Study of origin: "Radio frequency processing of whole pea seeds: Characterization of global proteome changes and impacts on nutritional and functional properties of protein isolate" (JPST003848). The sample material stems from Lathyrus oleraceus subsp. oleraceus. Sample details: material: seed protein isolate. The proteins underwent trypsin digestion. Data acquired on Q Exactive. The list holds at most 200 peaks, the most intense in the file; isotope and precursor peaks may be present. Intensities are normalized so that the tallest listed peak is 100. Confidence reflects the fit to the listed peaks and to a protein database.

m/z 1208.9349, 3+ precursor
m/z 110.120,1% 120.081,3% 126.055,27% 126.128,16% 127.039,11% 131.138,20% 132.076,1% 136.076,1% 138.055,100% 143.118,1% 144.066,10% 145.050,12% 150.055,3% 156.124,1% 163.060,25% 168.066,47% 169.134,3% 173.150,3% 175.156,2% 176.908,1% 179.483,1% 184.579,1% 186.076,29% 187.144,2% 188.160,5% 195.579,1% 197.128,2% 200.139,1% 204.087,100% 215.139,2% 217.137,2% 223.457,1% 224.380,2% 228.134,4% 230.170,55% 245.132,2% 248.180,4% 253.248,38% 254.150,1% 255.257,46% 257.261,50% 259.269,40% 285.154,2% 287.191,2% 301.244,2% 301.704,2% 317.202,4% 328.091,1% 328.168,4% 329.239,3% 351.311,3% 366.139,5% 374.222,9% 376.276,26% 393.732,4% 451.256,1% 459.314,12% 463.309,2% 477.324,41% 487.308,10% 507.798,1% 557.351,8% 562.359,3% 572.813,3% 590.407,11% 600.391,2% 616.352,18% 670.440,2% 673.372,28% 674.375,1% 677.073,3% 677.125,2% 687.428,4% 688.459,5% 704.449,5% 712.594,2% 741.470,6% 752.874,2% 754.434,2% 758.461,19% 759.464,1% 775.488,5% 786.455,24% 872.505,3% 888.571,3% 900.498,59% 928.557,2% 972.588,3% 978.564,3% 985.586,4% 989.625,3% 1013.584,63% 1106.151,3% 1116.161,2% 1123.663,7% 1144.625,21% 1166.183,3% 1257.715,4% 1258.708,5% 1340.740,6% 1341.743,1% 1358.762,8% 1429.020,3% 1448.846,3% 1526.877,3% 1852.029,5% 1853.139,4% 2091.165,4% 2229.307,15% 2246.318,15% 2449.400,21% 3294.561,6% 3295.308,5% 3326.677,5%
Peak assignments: 376.276 = y1, 477.324 = y2, 590.407 = y3, 704.449 = y4, 775.488 = y5, 888.571 = y6, 989.625 = y7, 317.202 = b1, 374.222 = b2, 487.308 = b3, 616.352 = b4, 673.372 = b5, 786.455 = b6, 900.498 = b7, 1013.584 = b8, 1144.625 = b9, 1257.715 = b10, 1358.762 = b11, 287.191 = y3-NH3++, 687.428 = y4-NH3, 758.461 = y5-NH3, 972.588 = y7-NH3, 1340.740 = b11-H2O, 459.314 = a3, 872.505 = a7, 985.586 = a8, 138.055 = HexNAc fragment oxonium, 144.066 = HexNAc fragment oxonium, 168.066 = HexNAc-2H2O oxonium, 186.076 = HexNAc-H2O oxonium, 204.087 = HexNAc oxonium, 366.139 = HexHexNAc oxonium, 1123.663 = Y0++, 2246.318 = Y0, 2449.400 = Y1, 187.144 = int(LT-CO), 197.128 = int(LT-H2O), 200.139 = int(LN-CO), 215.139 = int(LT), 217.137 = int(LM-CO), 228.134 = int(LN), 245.132 = int(LM), 285.154 = int(GLN), 230.170 = intact tag, 126.128 = reporter, 131.138 = reporter, 674.375 = b5 M+1, 759.464 = y5-NH3 M+1, 1258.708 = b10 M+1, 1341.743 = b11-H2O M+1
Proposed sequence: [+229.1629]-SGLEGLNLMLTLAN[+1378.4757]ITK[+229.1629] (high)
Matched intensity: 67% | Protein: p54 protein (p54, O49927) | Taxon: Pisum sativum | Observed mass: 3623.783 Da